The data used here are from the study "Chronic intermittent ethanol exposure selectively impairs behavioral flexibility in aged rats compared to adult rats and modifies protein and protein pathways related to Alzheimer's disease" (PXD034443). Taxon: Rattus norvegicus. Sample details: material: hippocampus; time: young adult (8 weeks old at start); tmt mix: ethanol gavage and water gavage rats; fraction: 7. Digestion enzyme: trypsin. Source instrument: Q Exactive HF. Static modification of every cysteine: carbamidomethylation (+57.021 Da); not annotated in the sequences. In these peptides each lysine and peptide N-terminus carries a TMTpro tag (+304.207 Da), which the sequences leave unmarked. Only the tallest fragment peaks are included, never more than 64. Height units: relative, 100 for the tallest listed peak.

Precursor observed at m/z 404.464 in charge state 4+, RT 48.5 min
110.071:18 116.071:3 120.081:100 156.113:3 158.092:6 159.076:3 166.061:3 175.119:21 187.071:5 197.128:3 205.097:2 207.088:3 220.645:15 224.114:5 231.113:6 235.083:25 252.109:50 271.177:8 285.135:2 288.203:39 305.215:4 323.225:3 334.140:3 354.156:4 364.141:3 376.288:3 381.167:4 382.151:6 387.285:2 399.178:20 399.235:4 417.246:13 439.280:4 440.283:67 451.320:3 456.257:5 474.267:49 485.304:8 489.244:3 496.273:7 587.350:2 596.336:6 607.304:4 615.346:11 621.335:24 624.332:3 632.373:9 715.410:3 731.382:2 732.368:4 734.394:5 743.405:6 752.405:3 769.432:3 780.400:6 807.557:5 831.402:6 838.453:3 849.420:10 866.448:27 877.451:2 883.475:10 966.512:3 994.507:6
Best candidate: NHFYQFGEIR
Estimated confidence: 0.99
Runners-up: none found
Modified residues: only the fixed ones; Molecular formula: C69[13C]7H108N18[15N]2O19; Bond coverage: 6 of 9; Source protein: Pre-mRNA-splicing factor RBM22 (Rbm22, Q4V7D7); Residues: 250-259; Species: Rattus norvegicus
Assignments:
mz,ion
110.071,imm. H
120.081,imm. F
158.092,y_1-NH3
159.076,internal GE-CO
175.119,y_1
187.071,internal GE
205.097,internal FG
271.177,y_2-NH3
285.135,internal HF
288.203,y_2
305.215,tag ion
334.140,internal FGE
399.235,y_3-H2O
417.246,y_3
456.257,y_4-H2O
474.267,y_4
489.244,b_5-NH3^2+
621.335,y_5
731.382,y_6-H2O
732.368,y_6-NH3
838.453,a_4
849.420,b_4-NH3
866.448,b_4
966.512,a_5
994.507,b_5